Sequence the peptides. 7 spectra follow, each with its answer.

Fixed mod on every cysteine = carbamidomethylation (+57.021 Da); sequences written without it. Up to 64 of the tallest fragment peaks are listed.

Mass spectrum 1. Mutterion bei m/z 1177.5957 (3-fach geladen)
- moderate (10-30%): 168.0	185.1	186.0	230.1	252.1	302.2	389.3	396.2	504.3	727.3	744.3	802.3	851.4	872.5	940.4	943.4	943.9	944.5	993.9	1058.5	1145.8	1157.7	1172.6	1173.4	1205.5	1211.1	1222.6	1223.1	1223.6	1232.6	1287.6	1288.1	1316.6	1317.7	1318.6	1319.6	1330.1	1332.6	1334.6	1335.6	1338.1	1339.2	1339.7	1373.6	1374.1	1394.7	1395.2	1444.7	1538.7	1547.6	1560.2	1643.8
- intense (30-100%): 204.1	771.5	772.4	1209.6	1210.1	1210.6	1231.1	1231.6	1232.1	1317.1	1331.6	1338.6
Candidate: LATQSNEITIPVTFESRAQLGGPEAAKSDETAAK, probability 90%
Elemental formula: C151H248N42O55
Monoisotopic mass: 3529.7900 Da
Bond coverage: 10 of 33
Marked peaks:
y14	1331.6
y15	1444.7
y17	1643.8
y19++	943.9
y24++	1231.1
y25++	1287.6
y26++	1338.1
y27++	1394.7
b2	185.1
b7	744.3
b22++	1157.7
b4-H2O	396.2
b7-NH3	727.3
b9-H2O	940.4
y14 isotope	1332.6

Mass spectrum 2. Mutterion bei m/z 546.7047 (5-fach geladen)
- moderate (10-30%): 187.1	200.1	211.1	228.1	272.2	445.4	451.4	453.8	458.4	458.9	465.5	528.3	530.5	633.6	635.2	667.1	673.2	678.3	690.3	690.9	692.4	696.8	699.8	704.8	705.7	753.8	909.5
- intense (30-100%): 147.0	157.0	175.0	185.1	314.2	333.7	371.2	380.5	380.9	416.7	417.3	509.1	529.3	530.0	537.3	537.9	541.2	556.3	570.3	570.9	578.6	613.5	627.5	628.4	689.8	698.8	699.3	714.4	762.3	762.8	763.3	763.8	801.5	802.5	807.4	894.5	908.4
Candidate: RREPGVHPPIPPKPSSPVSSPNQLR, probability 99%
Elemental formula: C120H197N39O34
Monoisotopic mass: 2728.4885 Da
Bond coverage: 9 of 24
Marked peaks:
y1	175.0
y5	627.5
y6	714.4
y7	801.5
y12++	635.2
y13++	698.8
y18+++	633.6
y22+++	763.8
b8++	465.5
b12+++	445.4
b6-NH3	678.3
y5 isotope	628.4

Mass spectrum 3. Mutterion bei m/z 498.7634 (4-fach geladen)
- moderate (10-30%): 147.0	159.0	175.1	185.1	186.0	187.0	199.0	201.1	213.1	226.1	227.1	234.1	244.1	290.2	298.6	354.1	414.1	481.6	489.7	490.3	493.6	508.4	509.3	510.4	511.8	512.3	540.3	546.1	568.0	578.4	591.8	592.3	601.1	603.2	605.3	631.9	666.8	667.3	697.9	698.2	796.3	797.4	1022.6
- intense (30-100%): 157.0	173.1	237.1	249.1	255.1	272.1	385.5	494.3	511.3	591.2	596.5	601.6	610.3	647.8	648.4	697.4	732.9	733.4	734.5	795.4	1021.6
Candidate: GVAGGSVAVLCPYNRKESK, probability 99%
Elemental formula: C85H142N26O27S
Monoisotopic mass: 1991.0258 Da
Bond coverage: 8 of 18
Marked peaks:
y1	147.0
y2	234.1
y8	1021.6
y9++	591.2
y10++	647.8
y11++	697.4
y12++	732.9
b2	157.0
b7-H2O	510.4
precursor-H2O++++	494.3
y8 isotope	1022.6

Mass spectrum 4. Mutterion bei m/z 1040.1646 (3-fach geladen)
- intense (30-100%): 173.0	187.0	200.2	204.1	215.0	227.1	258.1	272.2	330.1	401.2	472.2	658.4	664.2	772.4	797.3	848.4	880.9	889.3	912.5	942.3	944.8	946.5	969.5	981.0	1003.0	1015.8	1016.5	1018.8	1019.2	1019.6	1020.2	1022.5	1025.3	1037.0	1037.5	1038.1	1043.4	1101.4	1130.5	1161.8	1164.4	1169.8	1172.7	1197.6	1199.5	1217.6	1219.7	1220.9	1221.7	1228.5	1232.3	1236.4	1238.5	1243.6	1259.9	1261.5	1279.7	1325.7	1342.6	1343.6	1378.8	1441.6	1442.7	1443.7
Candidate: DVDAAYMNKVELEAKVDALMDEINFM(+15.99)K, probability 90%
Elemental formula: C135H216N32O46S3
Monoisotopic mass: 3117.4709 Da
Bond coverage: 11 of 26
Marked peaks:
y6	797.3
y7	912.5
y8	1043.4
y11	1342.6
y12	1441.6
y16++	942.3
b2	215.0
b3	330.1
b4	401.2
b5	472.2
b11	1236.4
b16++	889.3
b17++	946.5
b21++	1161.8
a2	187.0
y11 isotope	1343.6

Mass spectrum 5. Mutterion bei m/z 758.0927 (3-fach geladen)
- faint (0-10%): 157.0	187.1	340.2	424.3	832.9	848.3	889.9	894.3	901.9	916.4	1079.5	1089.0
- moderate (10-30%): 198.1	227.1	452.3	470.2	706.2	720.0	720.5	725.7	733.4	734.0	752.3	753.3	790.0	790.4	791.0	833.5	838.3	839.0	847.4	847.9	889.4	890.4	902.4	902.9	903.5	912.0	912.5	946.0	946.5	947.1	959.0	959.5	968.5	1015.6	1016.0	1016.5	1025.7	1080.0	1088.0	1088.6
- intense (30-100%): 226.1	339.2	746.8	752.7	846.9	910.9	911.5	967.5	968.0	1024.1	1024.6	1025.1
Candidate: PQLLQNINGIIEAFRRYAR, probability 90%
Elemental formula: C102H166N32O27
Monoisotopic mass: 2271.2600 Da
Bond coverage: 7 of 18
Marked peaks:
y12++	733.4
y13++	790.0
y14++	846.9
y15++	910.9
y16++	968.0
y17++	1024.1
y18++	1088.6
b2	226.1
b3	339.2
b4	452.3
a2	198.1
precursor-H2O+++	752.3

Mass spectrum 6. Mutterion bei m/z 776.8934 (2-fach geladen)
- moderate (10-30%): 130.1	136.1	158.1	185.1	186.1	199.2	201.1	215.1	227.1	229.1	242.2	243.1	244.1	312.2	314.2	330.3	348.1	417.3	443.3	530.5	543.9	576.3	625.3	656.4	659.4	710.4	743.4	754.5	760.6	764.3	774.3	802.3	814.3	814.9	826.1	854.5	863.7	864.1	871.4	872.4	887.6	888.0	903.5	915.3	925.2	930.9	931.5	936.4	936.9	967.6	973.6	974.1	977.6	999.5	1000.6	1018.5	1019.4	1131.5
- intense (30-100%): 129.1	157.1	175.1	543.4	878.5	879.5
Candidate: EVTMDVPAPNAPGVR, probability 90%
Elemental formula: C66H109N19O22S
Monoisotopic mass: 1551.7715 Da
Bond coverage: 6 of 14
Marked peaks:
y1	175.1
y7	710.4
y9	878.5
y10	977.6
b2	229.1
b3	330.3
b5	576.3
y1-H2O	157.1
y3-NH3	314.2
b3-H2O	312.2
b4-H2O	443.3
a2	201.1
y9 isotope	879.5

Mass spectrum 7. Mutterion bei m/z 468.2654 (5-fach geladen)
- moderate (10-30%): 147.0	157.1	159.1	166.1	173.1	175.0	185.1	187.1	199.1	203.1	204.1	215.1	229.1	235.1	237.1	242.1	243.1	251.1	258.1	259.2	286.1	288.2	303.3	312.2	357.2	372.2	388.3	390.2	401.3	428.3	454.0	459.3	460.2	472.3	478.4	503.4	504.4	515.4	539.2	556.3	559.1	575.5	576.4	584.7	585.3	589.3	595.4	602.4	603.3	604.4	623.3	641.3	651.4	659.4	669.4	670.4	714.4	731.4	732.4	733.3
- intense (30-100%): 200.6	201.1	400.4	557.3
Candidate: ESVLPHLQVQHLTGGLIDPKR, probability 95%
Elemental formula: C104H173N31O30
Monoisotopic mass: 2336.2965 Da
Bond coverage: 4 of 20
Marked peaks:
y1	175.0
y2	303.3
y3	400.4
y3++	200.6
y4	515.4
b10-H2O++	557.3
a3	288.2

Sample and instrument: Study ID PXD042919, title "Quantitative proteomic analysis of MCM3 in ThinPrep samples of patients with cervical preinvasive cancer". Sample organism: Homo sapiens. The peptides come from proteins digested with trypsin. The fragment scans are low resolution (about ±0.5 m/z).